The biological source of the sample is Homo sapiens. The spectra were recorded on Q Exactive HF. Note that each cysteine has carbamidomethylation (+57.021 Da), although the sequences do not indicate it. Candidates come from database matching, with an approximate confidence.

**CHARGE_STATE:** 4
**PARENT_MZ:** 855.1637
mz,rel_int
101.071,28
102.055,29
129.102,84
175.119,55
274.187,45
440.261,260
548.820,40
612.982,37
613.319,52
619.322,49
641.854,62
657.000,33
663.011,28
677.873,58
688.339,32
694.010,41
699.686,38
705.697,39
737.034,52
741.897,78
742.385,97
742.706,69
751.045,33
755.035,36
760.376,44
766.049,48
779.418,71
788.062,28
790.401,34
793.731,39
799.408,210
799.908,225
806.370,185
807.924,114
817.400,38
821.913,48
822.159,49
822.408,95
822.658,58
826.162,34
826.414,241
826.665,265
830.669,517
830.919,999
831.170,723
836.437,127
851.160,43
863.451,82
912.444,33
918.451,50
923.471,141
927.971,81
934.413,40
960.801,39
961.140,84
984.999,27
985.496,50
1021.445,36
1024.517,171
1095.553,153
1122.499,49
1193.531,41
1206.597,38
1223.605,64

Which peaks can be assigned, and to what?
175.119 -> y1; 274.187 -> y2; 934.413 -> y8; 1021.445 -> y9; 1122.499 -> y10; 1193.531 -> y11; 548.820 -> b11^2; 641.854 -> b13^2; 741.897 -> b15^2; 799.408 -> b16^2; 863.451 -> b17^2; 927.971 -> b18^2; 984.999 -> b19^2; 657.000 -> b19^3; 699.686 -> b20^3; 766.049 -> b22^3; 960.801 -> b28^3; 440.261 -> y4-H3PO4; 779.418 -> y7-H3PO4; 836.437 -> y8-H3PO4; 923.471 -> y9-H3PO4; 1024.517 -> y10-H3PO4; 1095.553 -> y11-H3PO4; 1223.605 -> y12-H3PO4; 790.401 -> b16-H2O^2; 830.669 -> precursor-H3PO4^4; 101.071 -> Imm-Q; 102.055 -> Imm-E; 799.908 -> b16^2+i; 830.919 -> precursor-H3PO4^4+i; 831.170 -> precursor-H3PO4^4+2i; 961.140 -> b28^3+i; 985.496 -> b19^2+i

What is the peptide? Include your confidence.
1. GPPRPRPAPAVGEAEDKENQQATSGPNQPS[+79.9663]VR, probability 0.99

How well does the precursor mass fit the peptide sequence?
+1.0 ppm, based on a calculated m/z of 855.1628.

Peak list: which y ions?
y1, y2, y8, y9, y10 and y11.

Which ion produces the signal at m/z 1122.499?
The peak at m/z 1122.499 is assigned to y10, which represents the last 10 residues (TSGPNQPSVR), charge 1+.

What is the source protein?
Y-box-binding protein 3 (YBX3, P16989), residues 295 to 326.